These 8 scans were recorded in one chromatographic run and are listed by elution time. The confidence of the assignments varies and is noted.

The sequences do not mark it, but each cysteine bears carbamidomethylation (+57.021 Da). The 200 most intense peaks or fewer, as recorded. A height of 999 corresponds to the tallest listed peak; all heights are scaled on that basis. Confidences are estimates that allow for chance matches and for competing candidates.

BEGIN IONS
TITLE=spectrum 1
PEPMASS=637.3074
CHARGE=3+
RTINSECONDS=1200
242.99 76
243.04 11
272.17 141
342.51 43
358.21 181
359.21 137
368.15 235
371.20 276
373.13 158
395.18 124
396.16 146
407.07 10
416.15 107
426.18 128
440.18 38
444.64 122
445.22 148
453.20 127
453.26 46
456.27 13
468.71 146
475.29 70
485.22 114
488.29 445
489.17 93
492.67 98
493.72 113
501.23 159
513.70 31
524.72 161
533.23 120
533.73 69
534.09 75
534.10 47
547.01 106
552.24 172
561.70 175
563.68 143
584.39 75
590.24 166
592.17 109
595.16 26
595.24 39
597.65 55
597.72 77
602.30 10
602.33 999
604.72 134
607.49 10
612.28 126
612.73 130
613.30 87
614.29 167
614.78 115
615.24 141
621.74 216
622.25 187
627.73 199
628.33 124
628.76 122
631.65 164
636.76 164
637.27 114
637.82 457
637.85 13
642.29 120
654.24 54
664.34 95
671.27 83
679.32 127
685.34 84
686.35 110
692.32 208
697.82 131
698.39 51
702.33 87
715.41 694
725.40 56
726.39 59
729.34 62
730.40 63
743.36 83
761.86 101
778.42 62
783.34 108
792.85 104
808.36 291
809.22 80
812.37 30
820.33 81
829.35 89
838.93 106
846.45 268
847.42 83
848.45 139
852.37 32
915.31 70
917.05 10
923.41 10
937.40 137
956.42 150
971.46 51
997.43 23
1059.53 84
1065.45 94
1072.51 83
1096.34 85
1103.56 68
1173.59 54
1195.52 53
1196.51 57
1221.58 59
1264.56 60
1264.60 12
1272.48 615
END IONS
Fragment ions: 488.29 (y4) | 602.33 (y5 +N) | 715.41 (y6 +L) | 358.21 (y6++) | 846.45 (y7 +M) | 1103.56 (y9 +EQ) | 692.32 (b6) | 468.71 (b8++ +DE) | 1195.52 (b10 +QM) | 698.39 (y6-NH3) | 743.36 (b7-CH4SO) | 395.18 (b7-H2O++) | 664.34 (a6) | 631.65 (prec-NH3+++) | 1196.51 (b10 iso1)
Candidate peptides:
1. M(+15.99)STKEVDEQMLNVQNK - high, 90%
Modified residues: oxidation on M1 | Source protein: Tubulin beta-1/beta-2 chain (TUBB1, P04690)

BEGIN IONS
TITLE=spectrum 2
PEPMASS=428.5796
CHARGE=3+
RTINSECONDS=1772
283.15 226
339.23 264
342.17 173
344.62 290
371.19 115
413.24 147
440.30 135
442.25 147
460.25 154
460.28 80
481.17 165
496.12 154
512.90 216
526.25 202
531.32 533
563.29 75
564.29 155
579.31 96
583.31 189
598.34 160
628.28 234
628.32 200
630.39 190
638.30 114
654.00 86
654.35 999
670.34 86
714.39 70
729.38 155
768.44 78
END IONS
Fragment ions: 460.28 (y4) | 531.32 (y5 +A) | 630.39 (y6 +V) | 339.23 (b3 +KPL) | 583.31 (b5 +ED) | 654.35 (b6 +A) | 283.15 (b5-H2O++) | 371.19 (int(AVAE)) | 413.24 (int(VAEL)) | 526.25 (int(PLEDA))
Candidate peptides:
1. KPLEDAVAELAK - high, 90%
Modified residues: none | Source protein: thioredoxin-dependent peroxiredoxin (CHLRE_17g743897v5, A0A2K3CRX7)

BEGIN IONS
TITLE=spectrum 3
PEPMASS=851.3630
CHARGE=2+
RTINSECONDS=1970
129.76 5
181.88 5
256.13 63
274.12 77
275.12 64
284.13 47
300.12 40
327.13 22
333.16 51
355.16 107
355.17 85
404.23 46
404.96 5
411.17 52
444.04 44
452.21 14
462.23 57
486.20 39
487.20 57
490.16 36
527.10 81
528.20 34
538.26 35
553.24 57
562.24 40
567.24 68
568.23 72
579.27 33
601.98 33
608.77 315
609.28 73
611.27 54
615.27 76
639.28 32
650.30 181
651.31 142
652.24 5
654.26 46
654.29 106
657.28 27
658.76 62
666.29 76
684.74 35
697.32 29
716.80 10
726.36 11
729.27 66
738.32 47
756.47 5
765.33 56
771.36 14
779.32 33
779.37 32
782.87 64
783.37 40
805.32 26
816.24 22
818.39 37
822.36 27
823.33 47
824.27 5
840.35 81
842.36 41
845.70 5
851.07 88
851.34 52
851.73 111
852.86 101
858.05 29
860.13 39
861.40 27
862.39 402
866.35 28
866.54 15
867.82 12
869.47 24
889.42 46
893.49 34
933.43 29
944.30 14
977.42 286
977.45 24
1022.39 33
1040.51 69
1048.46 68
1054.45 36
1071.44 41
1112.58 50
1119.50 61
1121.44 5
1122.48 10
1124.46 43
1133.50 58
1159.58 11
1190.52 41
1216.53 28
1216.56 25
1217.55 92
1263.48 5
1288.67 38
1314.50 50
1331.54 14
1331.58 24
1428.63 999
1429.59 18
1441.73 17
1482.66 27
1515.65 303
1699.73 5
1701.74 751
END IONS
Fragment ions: 579.27 (y4) | 650.30 (y5 +A) | 765.33 (y6 +D) | 862.39 (y7 +P) | 977.42 (y8 +D) | 1048.46 (y9 +A) | 1119.50 (y10 +A) | 1216.53 (y11 +P) | 608.77 (y11++) | 1331.58 (y12 +D) | 666.29 (y12++) | 1428.63 (y13 +P) | 1515.65 (y14 +S) | 274.12 (b2 +WS) | 486.20 (b4 +PD) | 654.29 (b6 +PA) | 840.35 (b8 +AD) | 562.24 (y4-NH3) | 657.28 (y12-H2O++) | 822.36 (b8-H2O) | 842.36 (prec-H2O++) | 1701.74 (prec) | 300.12 (int(SPD)) | 355.16 (int(DPAA)) | 452.21 (int(PDPAA)) | 567.24 (int(PDPAAD)) | 651.31 (y5 iso1)
Candidate peptides:
1. WSPDPAADPDAPFCR - high, 90%
Modified residues: only the fixed ones | Source protein: Cytosolic endo-beta-N-acetylglucosaminidase TIM barrel domain-containing protein (CHLRE_13g582250v5, A0A2K3D0F9)

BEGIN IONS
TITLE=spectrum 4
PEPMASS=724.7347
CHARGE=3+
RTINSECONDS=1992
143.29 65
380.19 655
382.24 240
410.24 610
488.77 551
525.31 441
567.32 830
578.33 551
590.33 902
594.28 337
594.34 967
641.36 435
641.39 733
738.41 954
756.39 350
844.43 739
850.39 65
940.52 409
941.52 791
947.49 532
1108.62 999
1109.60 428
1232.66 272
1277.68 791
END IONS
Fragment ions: 641.36 (y6) | 756.39 (y7 +D) | 940.52 (y9 +AI) | 1108.62 (y11 +PA) | 590.33 (y12++ +A) | 410.24 (b5) | 738.41 (b9) | 1232.66 (b15)
Candidate peptides:
1. VAAAPAASVPASAPAAIDPAAVQR - high, 90%
Modified residues: none | Source protein: Methyltransferase domain-containing protein (CHLRE_09g389200v5, A0A2K3DDM0)

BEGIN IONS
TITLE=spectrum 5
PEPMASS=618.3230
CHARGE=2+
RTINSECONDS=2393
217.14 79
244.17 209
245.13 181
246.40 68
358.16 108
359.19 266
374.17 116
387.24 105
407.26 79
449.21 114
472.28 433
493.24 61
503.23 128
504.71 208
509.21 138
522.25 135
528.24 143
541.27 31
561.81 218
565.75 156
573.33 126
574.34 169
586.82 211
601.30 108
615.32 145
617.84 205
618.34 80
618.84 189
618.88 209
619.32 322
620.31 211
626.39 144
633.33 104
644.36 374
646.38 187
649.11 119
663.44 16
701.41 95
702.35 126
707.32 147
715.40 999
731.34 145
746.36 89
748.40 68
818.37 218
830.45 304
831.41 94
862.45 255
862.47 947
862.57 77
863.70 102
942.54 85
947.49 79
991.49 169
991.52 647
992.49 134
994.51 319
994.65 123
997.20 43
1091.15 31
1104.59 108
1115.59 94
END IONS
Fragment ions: 244.17 (y2 +PK) | 359.19 (y3 +D) | 472.28 (y4 +L) | 573.33 (y5 +T) | 644.36 (y6 +A) | 715.40 (y7 +A) | 862.47 (y8 +F) | 991.52 (y9 +E) | 1104.59 (y10 +L) | 245.13 (b2 +ML) | 374.17 (b3 +E) | 503.23 (b4-H2O) | 746.36 (b7-H2O) | 217.14 (a2)
Candidate peptides:
1. MLEFAATLDPK - very high, 99%
Modified residues: none | Source protein: methionine synthase (CHLRE_06g250902v5, A0A2K3DLZ7)

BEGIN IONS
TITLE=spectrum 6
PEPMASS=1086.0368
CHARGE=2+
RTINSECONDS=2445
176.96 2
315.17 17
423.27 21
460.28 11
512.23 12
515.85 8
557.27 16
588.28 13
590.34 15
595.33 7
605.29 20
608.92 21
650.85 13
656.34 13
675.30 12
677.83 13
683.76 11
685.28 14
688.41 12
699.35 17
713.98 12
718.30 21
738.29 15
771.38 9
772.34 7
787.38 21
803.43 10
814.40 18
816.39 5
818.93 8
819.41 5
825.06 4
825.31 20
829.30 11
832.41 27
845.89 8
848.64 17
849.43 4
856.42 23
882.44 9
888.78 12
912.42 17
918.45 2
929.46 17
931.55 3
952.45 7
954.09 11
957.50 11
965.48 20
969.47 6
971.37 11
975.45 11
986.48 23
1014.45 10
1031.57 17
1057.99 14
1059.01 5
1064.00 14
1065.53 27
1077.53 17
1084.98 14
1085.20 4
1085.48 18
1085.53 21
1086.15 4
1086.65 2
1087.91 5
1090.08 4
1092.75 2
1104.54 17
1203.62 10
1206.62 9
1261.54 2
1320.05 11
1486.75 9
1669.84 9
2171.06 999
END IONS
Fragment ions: 688.41 (y6) | 803.43 (y7 +D) | 918.45 (y8 +D) | 1486.75 (y13) | 315.17 (b3 +SLN) | 832.41 (b7) | 969.47 (b8 +H) | 814.40 (b7-H2O) | 952.45 (b8-NH3) | 1077.53 (prec-NH3++) | 2171.06 (prec)
Candidate peptides:
1. SLNCPIFHVNADDVESVVR - low, 60%

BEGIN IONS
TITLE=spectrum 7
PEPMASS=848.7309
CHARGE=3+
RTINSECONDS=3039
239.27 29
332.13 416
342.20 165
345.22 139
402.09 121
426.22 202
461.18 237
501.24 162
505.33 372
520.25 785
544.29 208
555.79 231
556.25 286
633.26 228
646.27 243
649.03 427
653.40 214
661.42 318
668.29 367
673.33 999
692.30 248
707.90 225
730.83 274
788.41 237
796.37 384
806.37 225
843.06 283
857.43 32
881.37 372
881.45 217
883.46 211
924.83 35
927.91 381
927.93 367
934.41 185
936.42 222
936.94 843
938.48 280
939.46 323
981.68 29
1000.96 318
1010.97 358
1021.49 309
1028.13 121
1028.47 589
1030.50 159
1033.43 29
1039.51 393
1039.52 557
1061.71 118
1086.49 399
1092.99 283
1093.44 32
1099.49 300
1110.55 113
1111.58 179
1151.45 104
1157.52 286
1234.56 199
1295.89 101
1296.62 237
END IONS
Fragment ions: 881.45 (y7) | 938.48 (y8 +G) | 1039.51 (y9 +T) | 1110.55 (y10 +A) | 936.42 (y17++) | 1000.96 (y18++ +E) | 342.20 (b3 +VLE) | 544.29 (b5 +MA) | 673.33 (b6 +E) | 1086.49 (b10) | 1021.49 (y9-H2O) | 927.93 (y17-NH3++) | 1092.99 (y20-H2O++) | 1157.52 (y21-H2O++) | 843.06 (prec-NH3+++)
Candidate peptides:
1. VLEMAEPQMGYNAATGEFVDMIK - high, 90%
Modified residues: none | Source protein: Mitochondrial chaperonin 60 (cpn60C, I2FKQ9)

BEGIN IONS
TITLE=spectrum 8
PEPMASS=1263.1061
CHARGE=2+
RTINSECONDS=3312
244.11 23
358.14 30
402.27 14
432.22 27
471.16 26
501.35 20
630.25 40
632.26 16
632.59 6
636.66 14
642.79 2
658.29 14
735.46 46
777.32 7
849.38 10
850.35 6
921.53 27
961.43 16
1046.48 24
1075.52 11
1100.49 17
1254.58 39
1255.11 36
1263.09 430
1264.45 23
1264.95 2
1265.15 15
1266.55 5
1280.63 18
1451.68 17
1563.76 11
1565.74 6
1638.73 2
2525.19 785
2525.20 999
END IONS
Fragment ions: 402.27 (y4) | 501.35 (y5 +V) | 735.46 (y7 +PH) | 921.53 (y9 +AD) | 1451.68 (y14) | 630.25 (b5) | 777.32 (b6 +F) | 961.43 (b8 +AL) | 1254.58 (prec-NH3++) | 2525.20 (prec)
Candidate peptides:
1. (+42.01)-MDQNVFALLGDDENADPHVLAAK - high, 90%
Modified residues: acetylation on the N-terminus | Source protein: Hyaluronan/mRNA-binding protein domain-containing protein (CHLRE_09g393358v5, A8J087)

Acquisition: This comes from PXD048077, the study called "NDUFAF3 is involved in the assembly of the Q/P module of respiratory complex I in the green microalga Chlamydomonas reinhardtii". Biological source: Chlamydomonas reinhardtii. Recorded for this sample: material: purified mitochondria; extract: immunoprecipitation eluate. Peptides were generated by digestion with trypsin. Spectra were acquired on Q Exactive.